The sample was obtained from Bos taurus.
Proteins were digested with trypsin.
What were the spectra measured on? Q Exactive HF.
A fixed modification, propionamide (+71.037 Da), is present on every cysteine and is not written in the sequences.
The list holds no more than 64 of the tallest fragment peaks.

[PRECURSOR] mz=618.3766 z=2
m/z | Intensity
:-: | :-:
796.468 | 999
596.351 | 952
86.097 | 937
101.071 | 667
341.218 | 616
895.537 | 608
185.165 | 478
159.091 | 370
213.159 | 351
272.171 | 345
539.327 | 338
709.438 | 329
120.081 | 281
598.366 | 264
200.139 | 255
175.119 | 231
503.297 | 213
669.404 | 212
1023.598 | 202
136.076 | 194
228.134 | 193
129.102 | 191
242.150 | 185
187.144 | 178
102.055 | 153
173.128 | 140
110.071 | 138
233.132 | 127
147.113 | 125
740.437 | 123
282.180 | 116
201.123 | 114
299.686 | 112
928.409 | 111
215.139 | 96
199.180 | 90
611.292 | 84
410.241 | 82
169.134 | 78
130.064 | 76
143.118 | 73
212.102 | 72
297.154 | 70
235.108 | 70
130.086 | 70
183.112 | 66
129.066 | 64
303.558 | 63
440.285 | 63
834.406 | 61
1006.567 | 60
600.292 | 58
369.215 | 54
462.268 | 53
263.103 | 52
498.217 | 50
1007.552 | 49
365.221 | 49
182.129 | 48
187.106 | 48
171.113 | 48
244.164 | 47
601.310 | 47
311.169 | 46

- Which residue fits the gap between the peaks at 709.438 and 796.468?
  Difference 87.030, in line with serine (S) (residue mass 87.032).

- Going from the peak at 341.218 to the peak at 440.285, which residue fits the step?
  The residue mass of valine (V) is 99.068, which matches the gap of 99.067.

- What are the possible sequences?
  VLQVSIGPGLPR (prob. 0.99)

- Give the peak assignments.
  y1: 175.119
y2: 272.171
y5: 539.327
y6: 596.351
y7: 709.438
y8: 796.468
y9: 895.537
y10: 1023.598
b2: 213.159
b3: 341.218
b4: 440.285
y10-17: 1006.567
y10-18^2+: 503.297
a2: 185.165
internal-IG-28: 143.118
internal-IG: 171.113
internal-SI-28: 173.128
internal-SI-18: 183.112
internal-VS: 187.106
internal-QV-28: 200.139
internal-SI: 201.123
internal-GPG: 212.102
internal-QV: 228.134
internal-LQ: 242.150
internal-PGLP: 365.221
imm L/I: 86.097
imm Q: 101.071
Looks chimeric with: HNVM[Oxidation]ISTEWAAPNVLR (3+, m/z 618.65): y5 598.366, b5 611.292, y6 669.404, y7 740.437